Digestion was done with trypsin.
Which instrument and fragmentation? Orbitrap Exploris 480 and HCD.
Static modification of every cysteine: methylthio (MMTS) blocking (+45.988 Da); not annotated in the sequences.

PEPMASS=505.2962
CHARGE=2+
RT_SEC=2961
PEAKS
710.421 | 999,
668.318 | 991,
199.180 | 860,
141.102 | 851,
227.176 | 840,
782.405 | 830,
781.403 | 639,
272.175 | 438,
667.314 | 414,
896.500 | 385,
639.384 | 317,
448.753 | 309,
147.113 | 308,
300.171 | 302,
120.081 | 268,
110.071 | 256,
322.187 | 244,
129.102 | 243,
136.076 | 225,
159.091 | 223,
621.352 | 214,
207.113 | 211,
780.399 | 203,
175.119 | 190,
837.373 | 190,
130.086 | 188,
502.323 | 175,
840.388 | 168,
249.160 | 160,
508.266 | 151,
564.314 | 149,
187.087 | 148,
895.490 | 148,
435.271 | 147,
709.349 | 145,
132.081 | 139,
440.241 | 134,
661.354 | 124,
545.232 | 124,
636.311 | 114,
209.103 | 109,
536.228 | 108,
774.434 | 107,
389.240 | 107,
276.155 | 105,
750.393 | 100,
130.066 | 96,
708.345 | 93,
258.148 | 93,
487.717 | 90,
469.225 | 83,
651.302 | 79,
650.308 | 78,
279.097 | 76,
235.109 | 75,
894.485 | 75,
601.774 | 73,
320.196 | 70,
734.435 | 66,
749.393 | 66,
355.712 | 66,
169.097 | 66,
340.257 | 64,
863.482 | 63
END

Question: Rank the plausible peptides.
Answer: {"LWAHLIEK": "99%"}

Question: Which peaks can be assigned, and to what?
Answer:
710.42 → y6
272.18 → a2
896.50 → y7
639.38 → y5
448.75 → y7^2+
147.11 → y1
300.17 → b2
110.07 → H immonium
322.19 → AHL internal
129.10 → y1-H2O
159.09 → W immonium
621.35 → b5
130.09 → y1-NH3
502.32 → y4
508.27 → b4
435.27 → AHLI internal
440.24 → y7-NH3^2+
389.24 → y3
276.16 → y2
258.15 → y2-H2O
320.20 → y5^2+
734.44 → b6
355.71 → y6^2+
863.48 → b7

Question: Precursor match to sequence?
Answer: The calculated m/z equals 505.2951; accordingly, the error equals +2.2 ppm.

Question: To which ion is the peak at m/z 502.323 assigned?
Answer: The identity of the m/z 502.323 peak is y4: the last 4 residues (LIEK), charge 1+.

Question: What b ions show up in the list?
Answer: b2, b4, b5, b6 and b7.